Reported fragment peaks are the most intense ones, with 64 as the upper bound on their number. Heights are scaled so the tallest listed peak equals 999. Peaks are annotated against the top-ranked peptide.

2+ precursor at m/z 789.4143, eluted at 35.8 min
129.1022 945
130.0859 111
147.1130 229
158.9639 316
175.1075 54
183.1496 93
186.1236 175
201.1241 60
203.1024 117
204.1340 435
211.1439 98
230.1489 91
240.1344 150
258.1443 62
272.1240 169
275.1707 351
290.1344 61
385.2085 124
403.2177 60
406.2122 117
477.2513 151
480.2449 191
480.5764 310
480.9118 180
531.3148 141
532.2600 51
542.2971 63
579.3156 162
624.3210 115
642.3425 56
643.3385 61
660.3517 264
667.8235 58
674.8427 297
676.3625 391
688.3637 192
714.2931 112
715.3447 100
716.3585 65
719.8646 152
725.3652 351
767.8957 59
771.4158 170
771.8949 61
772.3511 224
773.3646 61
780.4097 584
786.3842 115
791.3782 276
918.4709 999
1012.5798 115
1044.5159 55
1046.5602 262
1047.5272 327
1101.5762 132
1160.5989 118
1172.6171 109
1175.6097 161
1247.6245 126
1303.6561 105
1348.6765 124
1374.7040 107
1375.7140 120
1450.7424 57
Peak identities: 129.1022 y1-H2O; 130.0859 y1-NH3; 147.1130 y1; 175.1075 internal TT-CO; 186.1236 y2-H2O; 201.1241 internal SL; 203.1024 internal TT; 204.1340 y2; 230.1489 b2; 258.1443 y3-NH3; 272.1240 internal TTS-H2O; 275.1707 y3; 290.1344 internal TTS; 403.2177 internal TTSL; 406.2122 y4; 477.2513 y5; 531.3148 b5; 624.3210 y12++; 642.3425 b6-H2O; 643.3385 b6-NH3; 660.3517 b6; 674.8427 y13++; 716.3585 b14++; 725.3652 y14++; 771.4158 b7-NH3; 780.4097 prec-H2O++; 918.4709 y9; 1047.5272 y10; 1101.5762 b10; 1160.5989 y11; 1172.6171 b11; 1247.6245 y12; 1303.6561 b12; 1348.6765 y13; 1374.7040 b13; 1375.7140 b13 M+1
Proposed peptide: KTTSLEKPSEAMAGK
Posterior probability: 99%
Mods: none | Molecular formula: C66H116N18O24S | Calculated monoisotopic mass: 1576.8131 Da | Bonds covered: 11 of 14 | Precursor neutral mass: 1576.814 Da | Termini: one end was not made by the enzyme

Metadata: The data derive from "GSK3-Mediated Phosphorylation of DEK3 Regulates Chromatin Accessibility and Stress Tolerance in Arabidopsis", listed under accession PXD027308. The specimen is from Arabidopsis thaliana. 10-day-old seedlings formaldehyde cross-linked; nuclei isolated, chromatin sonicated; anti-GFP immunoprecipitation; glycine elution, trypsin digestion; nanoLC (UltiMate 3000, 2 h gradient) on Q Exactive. Experimental condition: material: seedling nuclei; time: 10 days old; genotype: DEK3-GFP wild type; treatment: GFP immunoprecipitation; extract: anti-GFP pull-down of cross-linked nuclear extract. Proteolysis: trypsin. Acquired on Q Exactive with HCD.